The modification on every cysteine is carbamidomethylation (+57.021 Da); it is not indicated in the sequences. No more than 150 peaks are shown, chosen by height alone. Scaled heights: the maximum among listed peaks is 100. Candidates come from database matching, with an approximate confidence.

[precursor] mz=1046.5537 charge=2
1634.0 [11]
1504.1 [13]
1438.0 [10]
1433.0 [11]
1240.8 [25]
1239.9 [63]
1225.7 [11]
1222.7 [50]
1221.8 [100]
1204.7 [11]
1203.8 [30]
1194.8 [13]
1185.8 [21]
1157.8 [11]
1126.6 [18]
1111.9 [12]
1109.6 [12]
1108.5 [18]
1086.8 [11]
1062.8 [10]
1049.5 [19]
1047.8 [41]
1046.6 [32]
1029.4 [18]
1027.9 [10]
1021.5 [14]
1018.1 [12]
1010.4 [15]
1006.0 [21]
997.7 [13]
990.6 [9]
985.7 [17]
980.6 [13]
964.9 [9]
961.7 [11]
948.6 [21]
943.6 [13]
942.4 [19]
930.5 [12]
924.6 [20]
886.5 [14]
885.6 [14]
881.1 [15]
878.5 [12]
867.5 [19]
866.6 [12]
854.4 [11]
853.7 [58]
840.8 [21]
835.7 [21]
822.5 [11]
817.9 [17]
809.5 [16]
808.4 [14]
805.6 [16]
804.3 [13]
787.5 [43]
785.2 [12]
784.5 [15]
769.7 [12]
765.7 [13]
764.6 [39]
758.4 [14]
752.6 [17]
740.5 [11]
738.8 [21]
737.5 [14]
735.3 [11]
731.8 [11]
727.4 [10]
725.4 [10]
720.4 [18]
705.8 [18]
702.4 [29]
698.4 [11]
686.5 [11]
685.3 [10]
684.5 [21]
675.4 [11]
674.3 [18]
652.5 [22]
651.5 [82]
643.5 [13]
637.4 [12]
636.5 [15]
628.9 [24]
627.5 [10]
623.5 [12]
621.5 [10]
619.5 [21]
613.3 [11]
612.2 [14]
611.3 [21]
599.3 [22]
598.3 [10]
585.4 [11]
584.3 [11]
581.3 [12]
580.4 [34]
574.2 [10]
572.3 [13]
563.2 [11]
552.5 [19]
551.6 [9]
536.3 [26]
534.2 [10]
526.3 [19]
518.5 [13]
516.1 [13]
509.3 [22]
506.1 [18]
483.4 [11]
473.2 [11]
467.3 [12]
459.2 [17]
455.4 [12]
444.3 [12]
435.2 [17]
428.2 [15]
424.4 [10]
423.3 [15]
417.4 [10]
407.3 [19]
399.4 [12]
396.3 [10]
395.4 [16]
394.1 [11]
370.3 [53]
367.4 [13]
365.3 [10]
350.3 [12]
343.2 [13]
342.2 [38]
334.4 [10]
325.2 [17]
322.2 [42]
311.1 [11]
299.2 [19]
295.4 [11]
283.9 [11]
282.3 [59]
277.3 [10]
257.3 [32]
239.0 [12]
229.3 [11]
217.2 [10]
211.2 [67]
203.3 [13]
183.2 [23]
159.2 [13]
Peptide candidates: {"SAYLTTTM[+15.9949]GPSIPLALGGAALA": 0.99}
PTMs: oxidation on M8
Calculated monoisotopic mass: 2091.0922 Da
Error: +0.3 ppm
Organism: Deinococcus radiodurans
Neutral mass: 2091.093 Da
Residues the ladder does not order: S1-A2, T6-M8, P10-S11, P13-L14, G17-A20, L21-A22
Fragment matches:
- b2, 159.2
- y2, 203.3
- b3, 322.2
- a4, 407.3
- b4-H2O, 417.4
- b4, 435.2
- y6, 459.2
- b5-H2O, 518.5
- b5, 536.3
- y7, 572.3
- b6-H2O, 619.5
- y8, 643.5
- b7-H2O, 720.4
- y10, 853.7
- b8-H2O, 867.5
- b8, 885.6
- b9-H2O, 924.6
- b9, 942.4
- b9 iso1, 943.6
- b10-H2O, 1021.5
- b11, 1126.6
- b12-H2O, 1221.8
- b12-H2O iso1, 1222.7
- b12, 1239.9
- b12 iso1, 1240.8
- b16, 1634.0

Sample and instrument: Protease: trypsin. The data were collected using HCD fragmentation. MS2 resolution: low (0.5 m/z tolerance).